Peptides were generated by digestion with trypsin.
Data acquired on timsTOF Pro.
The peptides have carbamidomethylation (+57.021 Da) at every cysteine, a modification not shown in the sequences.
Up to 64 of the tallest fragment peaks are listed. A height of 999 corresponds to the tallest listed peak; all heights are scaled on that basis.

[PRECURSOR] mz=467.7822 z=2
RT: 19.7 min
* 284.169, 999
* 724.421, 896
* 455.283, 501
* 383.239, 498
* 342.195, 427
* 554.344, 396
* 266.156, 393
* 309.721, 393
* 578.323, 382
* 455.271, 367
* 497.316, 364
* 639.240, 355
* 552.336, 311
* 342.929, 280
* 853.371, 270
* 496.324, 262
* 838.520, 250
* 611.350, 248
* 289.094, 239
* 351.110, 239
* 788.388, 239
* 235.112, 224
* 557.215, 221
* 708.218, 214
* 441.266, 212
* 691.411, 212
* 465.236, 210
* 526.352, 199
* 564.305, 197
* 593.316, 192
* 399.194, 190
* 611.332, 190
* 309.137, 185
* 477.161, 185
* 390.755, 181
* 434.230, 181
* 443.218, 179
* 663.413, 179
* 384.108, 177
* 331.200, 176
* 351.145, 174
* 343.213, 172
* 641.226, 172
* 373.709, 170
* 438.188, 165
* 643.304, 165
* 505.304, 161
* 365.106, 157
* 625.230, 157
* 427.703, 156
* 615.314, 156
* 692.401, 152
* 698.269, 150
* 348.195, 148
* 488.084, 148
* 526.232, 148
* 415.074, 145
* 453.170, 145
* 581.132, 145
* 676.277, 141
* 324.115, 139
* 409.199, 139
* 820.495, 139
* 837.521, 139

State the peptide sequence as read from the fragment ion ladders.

With a charge of 2+, the precursor at m/z 467.7822 amounts to 933.550 Da as a neutral molecule.

y series read C-terminus first; origin at water plus a proton (19.018):
y2 284.169: +265.151 = a gap consistent with H + K
y3 383.239: +99.070 = V
y4 496.324: +113.085 = L/I
y5 611.350: +115.026 = D
y7 837.521: +226.171 = possibly L/I + L/I
Taking the last y ion from MH+ leaves 97.04 = P

The steps fix P[gap 226.171]DLV[gap 265.151], where a mass stands for residues that they leave open. Read L as L or I.

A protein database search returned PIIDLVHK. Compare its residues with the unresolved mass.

Gap 226.171 -> II (226.168)
Gap 265.151 -> HK (265.154)
Whole peptide: calculated 933.565 Da, measured 933.550.

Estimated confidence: 99%
Assignments: 284.169 (y2), 383.239 (y3), 496.324 (y4), 552.336 (b5), 611.350 (y5), 820.495 (y7-NH3), 837.521 (y7)